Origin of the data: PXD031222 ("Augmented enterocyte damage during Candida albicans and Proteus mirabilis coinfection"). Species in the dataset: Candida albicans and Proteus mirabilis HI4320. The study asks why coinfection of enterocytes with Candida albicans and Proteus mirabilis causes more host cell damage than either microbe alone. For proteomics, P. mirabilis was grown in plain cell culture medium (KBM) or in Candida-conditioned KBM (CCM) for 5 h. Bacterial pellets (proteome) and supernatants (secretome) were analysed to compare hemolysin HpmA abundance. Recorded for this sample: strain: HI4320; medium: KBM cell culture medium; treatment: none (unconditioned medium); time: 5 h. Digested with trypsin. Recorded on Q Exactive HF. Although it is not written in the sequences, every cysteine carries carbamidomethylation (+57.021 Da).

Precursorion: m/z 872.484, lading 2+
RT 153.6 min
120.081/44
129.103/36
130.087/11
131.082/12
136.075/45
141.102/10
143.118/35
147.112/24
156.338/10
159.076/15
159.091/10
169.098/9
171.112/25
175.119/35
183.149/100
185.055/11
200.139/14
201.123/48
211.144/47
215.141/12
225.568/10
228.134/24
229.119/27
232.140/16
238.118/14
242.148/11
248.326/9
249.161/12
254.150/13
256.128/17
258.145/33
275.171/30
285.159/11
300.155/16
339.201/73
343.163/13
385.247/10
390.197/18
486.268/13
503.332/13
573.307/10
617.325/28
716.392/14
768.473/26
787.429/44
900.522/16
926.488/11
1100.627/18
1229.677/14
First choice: SAPIQFSLIAVNLDQK, probability 99%
Mods: none
Monoisotopic mass: 1742.9567 Da
Share of listed intensity explained: 45%
Backbone bonds with an ion: 9 of 15
From protein: tRNA-cytidine(32) 2-sulfurtransferase (ttcA, B4EWJ3)
Location: 60-75
Organism: Proteus mirabilis
Observed mass: 1742.953 Da
Residues the ladder does not order: S1-A2, I4-F6, S7-I9, N12-L13
Assigned peaks: 339.201 PIQ internal; 120.081 immonium F; 787.429 y7; 129.103 y1-H2O; 258.145 y2-NH3; 275.171 y2; 617.325 y5; 147.112 y1; 228.134 a3; 390.197 y3; 1100.627 y10; 256.128 b3; 159.076 b2; 238.118 b3-H2O; 716.392 y6; 1229.677 y11-H2O; 343.163 NLD internal; 486.268 PIQF internal; 131.082 a2; 130.087 y1-NH3; 385.247 SLIA internal